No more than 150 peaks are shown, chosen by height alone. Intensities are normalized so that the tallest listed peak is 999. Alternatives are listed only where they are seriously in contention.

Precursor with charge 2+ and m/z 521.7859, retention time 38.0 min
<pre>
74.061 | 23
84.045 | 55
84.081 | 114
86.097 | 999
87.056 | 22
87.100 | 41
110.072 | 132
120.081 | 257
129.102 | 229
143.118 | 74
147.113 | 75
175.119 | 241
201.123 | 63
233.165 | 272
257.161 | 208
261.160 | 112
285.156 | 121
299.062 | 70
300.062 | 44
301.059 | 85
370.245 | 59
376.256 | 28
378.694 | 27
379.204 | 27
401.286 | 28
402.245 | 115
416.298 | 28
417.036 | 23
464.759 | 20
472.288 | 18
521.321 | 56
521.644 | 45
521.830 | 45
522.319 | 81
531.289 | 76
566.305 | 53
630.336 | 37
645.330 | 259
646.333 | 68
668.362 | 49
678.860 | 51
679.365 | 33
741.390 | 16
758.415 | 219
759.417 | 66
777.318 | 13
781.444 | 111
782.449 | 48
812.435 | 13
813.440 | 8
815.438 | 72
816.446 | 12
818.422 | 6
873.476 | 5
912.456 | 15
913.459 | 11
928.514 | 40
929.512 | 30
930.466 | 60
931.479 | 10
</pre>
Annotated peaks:
immonium E-H2O 84.045
immonium L/I 86.097
a2 87.056
immonium L/I isotope 87.100
y1 175.119
y2-NH3 257.161
b4 285.156
y4 402.245
y9 2+ 464.759
y5 531.289
y6 645.330
y6 isotope 646.333
y7-NH3 741.390
y7 758.415
y7 isotope 759.417
y9 928.514
y9 isotope 929.512
First choice: GGGLLNEGAVR
Match confidence: 0.99
Mods: none; Elemental formula: C43H75N15O15; Calculated mass: 1041.5567 Da; Error: +0.5 ppm; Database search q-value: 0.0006; Observed mass: 1041.557 Da; Residues whose order the peaks leave open: G3-L4, G8-V10

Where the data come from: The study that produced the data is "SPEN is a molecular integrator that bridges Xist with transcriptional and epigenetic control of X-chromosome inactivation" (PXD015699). Species of origin: Mus musculus. Sample conditions: material: nuclear extract; extract: GFP-trap immunoprecipitate. The digesting enzyme was trypsin. Measured on Q Exactive HF-X (HCD).